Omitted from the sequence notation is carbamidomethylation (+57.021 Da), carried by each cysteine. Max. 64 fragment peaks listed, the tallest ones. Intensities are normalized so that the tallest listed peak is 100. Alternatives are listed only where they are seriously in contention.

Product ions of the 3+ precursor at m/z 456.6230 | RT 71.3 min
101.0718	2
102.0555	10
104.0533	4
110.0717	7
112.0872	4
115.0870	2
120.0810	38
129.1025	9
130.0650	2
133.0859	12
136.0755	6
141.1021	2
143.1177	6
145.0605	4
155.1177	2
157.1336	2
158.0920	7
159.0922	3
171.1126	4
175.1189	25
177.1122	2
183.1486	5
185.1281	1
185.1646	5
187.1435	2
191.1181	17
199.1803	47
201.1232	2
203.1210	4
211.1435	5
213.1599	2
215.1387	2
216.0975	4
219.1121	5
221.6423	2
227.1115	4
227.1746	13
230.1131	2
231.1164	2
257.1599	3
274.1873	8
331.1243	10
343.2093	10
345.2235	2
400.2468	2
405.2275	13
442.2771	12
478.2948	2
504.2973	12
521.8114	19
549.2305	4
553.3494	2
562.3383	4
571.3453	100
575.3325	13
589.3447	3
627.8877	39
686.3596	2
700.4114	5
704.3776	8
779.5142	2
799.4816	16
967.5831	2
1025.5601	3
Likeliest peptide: LLVSRPIFPLGR - 0.99
Mods: none
Molecular formula: C65H110N18O14
Calculated mass: 1366.8449 Da
Precursor mass error: +1.7 ppm
Intensity explained: 65%
Cleavages seen: 9 of 11
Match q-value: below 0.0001
Source protein: PhoH family protein (MXAN_3188, Q1D7I4)
Organism: Myxococcus xanthus
What each peak is: 112.0872 -> immonium R-NH3, 120.0810 -> immonium F, 143.1177 -> LG-CO internal, 158.0920 -> y1-NH3, 171.1126 -> LG internal, 175.1189 -> y1, 183.1486 -> PI-CO internal, 185.1646 -> LV-CO internal, 199.1803 -> a2, 211.1435 -> PI internal, 213.1599 -> LV internal, 221.6423 -> y4(2+), 227.1746 -> b2, 343.2093 -> y6-NH3(2+), 345.2235 -> y3, 400.2468 -> y7(2+), 442.2771 -> y4, 478.2948 -> y8(2+), 521.8114 -> y9(2+), 562.3383 -> y10-H2O(2+), 571.3453 -> y10(2+), 589.3447 -> y5, 627.8877 -> y11(2+), 779.5142 -> b7, 799.4816 -> y7
Probably co-isolated: AFSGADIEAVMVR/3 at m/z 455.90, with 219.1121 -> b2, 274.1873 -> y2, 405.2275 -> y3, 504.2973 -> y4, 549.2305 -> b6, 575.3325 -> y5, 704.3776 -> y6

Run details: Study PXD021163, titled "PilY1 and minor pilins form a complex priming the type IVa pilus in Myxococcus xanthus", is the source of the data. This sample is of Myxococcus xanthus DK 1622 origin. Conditions of this sample: strain: DK1622 derivative. The protein sample was treated with trypsin for digestion. Spectra were acquired on Q Exactive.